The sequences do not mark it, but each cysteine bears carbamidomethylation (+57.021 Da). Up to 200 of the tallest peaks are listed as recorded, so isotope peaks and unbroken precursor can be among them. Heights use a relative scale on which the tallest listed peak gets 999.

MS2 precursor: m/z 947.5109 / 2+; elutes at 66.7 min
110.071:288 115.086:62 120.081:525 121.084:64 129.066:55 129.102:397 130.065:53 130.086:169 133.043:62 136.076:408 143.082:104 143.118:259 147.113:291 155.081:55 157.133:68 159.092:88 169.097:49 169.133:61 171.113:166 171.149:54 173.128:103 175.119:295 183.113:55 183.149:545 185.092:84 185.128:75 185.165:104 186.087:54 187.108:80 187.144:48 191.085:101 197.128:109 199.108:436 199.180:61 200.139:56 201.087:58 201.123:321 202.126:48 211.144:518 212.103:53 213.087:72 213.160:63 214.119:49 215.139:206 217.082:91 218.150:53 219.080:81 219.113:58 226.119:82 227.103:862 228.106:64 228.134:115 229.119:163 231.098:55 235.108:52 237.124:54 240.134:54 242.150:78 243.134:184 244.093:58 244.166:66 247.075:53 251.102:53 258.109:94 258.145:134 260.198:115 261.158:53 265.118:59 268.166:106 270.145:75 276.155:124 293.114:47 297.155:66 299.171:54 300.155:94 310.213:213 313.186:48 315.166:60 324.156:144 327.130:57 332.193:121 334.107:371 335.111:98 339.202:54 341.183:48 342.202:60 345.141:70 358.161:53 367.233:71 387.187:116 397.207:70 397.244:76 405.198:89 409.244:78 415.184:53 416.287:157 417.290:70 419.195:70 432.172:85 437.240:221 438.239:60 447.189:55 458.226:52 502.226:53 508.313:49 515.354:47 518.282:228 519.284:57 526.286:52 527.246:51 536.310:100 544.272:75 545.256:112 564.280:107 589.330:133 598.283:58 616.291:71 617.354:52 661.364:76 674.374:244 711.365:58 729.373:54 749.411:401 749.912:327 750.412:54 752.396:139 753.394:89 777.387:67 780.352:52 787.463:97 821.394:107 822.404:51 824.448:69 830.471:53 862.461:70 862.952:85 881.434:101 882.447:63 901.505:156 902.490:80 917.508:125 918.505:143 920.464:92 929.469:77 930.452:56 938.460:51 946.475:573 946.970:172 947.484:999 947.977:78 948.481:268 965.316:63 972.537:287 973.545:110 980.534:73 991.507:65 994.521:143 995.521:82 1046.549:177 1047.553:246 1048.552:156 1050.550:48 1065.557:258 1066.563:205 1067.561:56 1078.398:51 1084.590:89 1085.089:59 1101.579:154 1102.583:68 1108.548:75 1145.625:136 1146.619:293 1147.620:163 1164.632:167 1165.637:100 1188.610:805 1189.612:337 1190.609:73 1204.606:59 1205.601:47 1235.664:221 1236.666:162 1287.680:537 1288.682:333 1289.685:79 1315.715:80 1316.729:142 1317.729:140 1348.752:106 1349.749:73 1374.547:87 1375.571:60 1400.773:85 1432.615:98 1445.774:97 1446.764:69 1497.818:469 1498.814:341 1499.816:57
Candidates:
1. GIPEPIVSEANLGVIEEK, probability 0.99
Modified residues: none
Elemental formula: C84H140N20O29
Theoretical neutral mass: 1893.0095 Da
Precursor mass error: -1.2 ppm
Matched intensity: 31%
Bond coverage: 16 of 17
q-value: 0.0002
Measured neutral mass: 1893.007 Da
Cleavage: one end was not made by the enzyme
Marked peaks:
129.102,y1-H2O
130.086,y1-NH3
143.118,a2
147.113,y1
171.113,b2
258.145,y2-H2O
268.166,b3
276.155,y2
299.171,internal ANL
310.213,internal PIV
324.156,internal PEP
342.202,internal VIE
387.187,y3-H2O
397.207,b4
397.244,internal PIVS
405.198,y3
437.240,internal IPEP
438.239,internal IPEP iso1
518.282,y4
519.284,y4 iso1
526.286,internal PIVSE
536.310,internal PEPIV
589.330,b6-H2O
617.354,y5
674.374,y6
749.411,y14^2+
749.912,y14^2+ iso1
750.412,y14^2+ iso2
787.463,y7
862.461,y16^2+
901.505,y8
972.537,y9
973.545,y9 iso1
1101.579,y10
1102.583,y10 iso1
1188.610,y11
1189.612,y11 iso1
1190.609,y11 iso2
1287.680,y12
1288.682,y12 iso1
1289.685,y12 iso2
1400.773,y13
1497.818,y14
1498.814,y14 iso1
1499.816,y14 iso2

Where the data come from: Protease: trypsin. Instrument: Orbitrap Exploris 480; fragmentation: HCD.